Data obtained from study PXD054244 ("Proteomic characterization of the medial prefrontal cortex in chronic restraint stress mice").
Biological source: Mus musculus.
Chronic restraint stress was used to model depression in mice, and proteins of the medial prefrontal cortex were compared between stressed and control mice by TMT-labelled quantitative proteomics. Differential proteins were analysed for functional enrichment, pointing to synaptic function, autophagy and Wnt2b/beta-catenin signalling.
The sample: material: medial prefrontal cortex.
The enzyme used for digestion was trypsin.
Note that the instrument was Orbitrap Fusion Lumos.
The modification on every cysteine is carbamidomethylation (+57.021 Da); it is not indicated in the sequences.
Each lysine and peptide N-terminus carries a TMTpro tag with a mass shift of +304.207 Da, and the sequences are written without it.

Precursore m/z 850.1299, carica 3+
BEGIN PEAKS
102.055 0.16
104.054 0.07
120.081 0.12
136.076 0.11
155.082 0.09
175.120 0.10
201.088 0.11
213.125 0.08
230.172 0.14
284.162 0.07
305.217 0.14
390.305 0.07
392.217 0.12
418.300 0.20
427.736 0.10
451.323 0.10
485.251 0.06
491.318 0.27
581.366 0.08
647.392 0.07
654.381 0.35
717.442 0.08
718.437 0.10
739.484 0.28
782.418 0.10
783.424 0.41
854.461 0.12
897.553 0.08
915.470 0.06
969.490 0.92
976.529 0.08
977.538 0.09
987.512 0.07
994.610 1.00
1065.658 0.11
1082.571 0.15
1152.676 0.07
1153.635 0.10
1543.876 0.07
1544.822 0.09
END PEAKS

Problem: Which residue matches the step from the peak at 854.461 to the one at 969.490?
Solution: Taking the difference yields 115.029, in agreement with aspartate (D), residue mass 115.027.

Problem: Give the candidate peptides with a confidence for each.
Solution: SVYEADLAENSAPGTPILQLR, 0.99

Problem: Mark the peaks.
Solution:
* 175.120 = y1+
* 739.484 = y6+
* 897.553 = y8+
* 994.610 = y9+
* 1065.658 = y10+
* 1152.676 = y11+
* 491.318 = b2+
* 654.381 = b3+
* 783.424 = b4+
* 854.461 = b5+
* 969.490 = b6+
* 1082.571 = b7+
* 155.082 = int PG
* 201.088 = int EA
* 102.055 = imm(E)
* 136.076 = imm(Y)
* 305.217 = whole tag

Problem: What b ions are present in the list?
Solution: b2, b3, b4, b5, b6 and b7.

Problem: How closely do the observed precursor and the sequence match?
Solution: The error is +6.8 ppm, given a calculated m/z of 850.1241.

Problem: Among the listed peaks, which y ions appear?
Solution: y1, y6, y8, y9, y10 and y11.

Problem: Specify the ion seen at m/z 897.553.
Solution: Peak m/z 897.553 -> y8+: the last 8 residues (GTPILQLR), charge 1+.